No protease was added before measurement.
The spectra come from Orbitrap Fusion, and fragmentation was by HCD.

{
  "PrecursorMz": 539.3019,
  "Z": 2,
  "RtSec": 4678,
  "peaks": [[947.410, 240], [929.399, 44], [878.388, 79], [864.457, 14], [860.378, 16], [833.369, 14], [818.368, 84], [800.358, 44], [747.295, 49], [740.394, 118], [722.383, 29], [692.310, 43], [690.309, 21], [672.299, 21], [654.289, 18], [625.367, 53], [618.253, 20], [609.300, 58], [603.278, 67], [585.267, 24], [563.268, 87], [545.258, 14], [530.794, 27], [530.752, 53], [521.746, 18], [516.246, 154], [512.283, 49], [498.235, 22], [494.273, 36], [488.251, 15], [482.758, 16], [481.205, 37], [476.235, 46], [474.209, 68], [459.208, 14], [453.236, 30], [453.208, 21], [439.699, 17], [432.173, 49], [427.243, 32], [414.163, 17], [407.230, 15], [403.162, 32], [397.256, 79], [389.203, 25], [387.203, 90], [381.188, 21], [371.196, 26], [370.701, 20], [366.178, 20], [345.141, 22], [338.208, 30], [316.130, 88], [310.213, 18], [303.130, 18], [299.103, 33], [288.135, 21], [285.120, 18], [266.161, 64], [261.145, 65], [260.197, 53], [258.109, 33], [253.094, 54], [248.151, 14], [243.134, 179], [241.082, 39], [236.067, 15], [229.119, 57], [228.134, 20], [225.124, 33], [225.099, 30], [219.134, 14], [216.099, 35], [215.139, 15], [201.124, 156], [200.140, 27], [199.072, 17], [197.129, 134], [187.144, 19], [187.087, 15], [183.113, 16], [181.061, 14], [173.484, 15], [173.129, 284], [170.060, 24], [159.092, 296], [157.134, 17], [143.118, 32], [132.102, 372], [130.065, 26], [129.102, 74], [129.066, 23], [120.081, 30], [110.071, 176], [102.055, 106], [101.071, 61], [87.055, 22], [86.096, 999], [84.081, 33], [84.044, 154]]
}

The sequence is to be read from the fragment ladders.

Neutral mass 1076.589 Da (precursor m/z 539.3019, 2+).

y series, reading in from the C-terminus, initial value water plus a proton (19.018):
y1 132.102: +113.084 = L/I
y2 260.197: +128.095 = K
y3 397.256: +137.059 = H
y4 512.283: +115.027 = D
y5 625.367: +113.084 = L/I
y6 740.394: +115.027 = D
From: last y ion; to: whole peptide (MH+); difference: 337.20 = an unread stretch

With a proton (1.007) as the starting point, the b ladder from the N-terminus reads:
b? 225.124: +224.117 = an unread stretch
b? 338.208: +113.084 = L/I
b? 453.236: +115.028 = D

Sequence with mass gaps: (224.117 Da)LDLDHKL. I and L are not distinguished.

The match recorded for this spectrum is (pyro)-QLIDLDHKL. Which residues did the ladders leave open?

- (pyro)-QL: calculated 224.116, observed 224.117
The peptide's calculated mass is 1076.587 Da.

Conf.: high
Peak annotations: 84.04 (a(1)) | 84.08 (Imm-K-NH3) | 86.10 (Imm-L/I) | 101.07 (Imm-Q) | 110.07 (Imm-H) | 132.10 (y(1)) | 197.13 (a(2)) | 225.12 (b(2)) | 260.20 (y(2)) | 310.21 (a(3)) | 338.21 (b(3)) | 366.18 (int(LDH)) | 370.70 (y(6)++) | 381.19 (int(DHK)) | 397.26 (y(3)) | 427.24 (y(7)++) | 453.24 (b(4)) | 481.21 (int(DLDH)) | 494.27 (y(4)-H2O) | 512.28 (y(4)) | 625.37 (y(5)) | 722.38 (y(6)-H2O) | 740.39 (y(6))
Likely co-fragmented peptide: SLWESSQEL, charge 2, m/z 539.76; its peaks: 201.12 (b(2)) | 261.15 (y(2)) | 387.20 (b(3)) | 389.20 (y(3)) | 476.24 (y(4)) | 516.25 (b(4)) | 563.27 (y(5)) | 603.28 (b(5)) | 690.31 (b(6)) | 692.31 (y(6)) | 818.37 (b(7)) | 878.39 (y(7)) | 947.41 (b(8))